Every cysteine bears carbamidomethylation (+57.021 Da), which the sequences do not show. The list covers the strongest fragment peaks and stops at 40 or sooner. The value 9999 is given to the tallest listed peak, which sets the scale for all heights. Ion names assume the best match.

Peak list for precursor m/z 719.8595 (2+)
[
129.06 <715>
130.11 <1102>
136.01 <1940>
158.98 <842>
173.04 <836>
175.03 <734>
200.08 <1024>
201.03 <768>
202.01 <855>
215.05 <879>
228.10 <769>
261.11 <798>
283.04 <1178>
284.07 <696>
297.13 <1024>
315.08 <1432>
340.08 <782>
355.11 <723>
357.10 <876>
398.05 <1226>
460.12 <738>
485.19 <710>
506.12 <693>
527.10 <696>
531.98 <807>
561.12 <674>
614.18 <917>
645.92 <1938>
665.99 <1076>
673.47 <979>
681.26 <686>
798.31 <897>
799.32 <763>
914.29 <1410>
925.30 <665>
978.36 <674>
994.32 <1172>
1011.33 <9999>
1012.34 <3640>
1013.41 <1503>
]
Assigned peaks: 136.01: Imm-Y; 158.98: Imm-W; 173.04: a2; 175.03: y1; 297.13: b3-18; 315.08: b3; 506.12: y7^2; 614.18: y4; 914.29: y6; 994.32: y7-17; 1011.33: y7; 1012.34: y7 13C
Matches: {"ISNIPNWYFER": 0.99}
Formula: C68H95N17O18; Theoretical neutral mass: 1437.7041 Da; Precursor error: +0.2 ppm; Share of listed intensity explained: 49%; Backbone bonds with an ion: 5 of 10; Source protein: DUF1830 domain-containing protein (Tery_0672, Q118G5); Protein positions: 32-42; Precursor neutral mass: 1437.704 Da

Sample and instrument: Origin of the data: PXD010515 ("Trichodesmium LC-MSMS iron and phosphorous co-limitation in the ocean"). The sample was obtained from Trichodesmium erythraeum IMS101. Recorded for this sample: strain: IMS101. The digestion used trypsin. The spectra were recorded on Orbitrap Fusion. Low-resolution MS/MS; allow 0.5 m/z on fragment masses.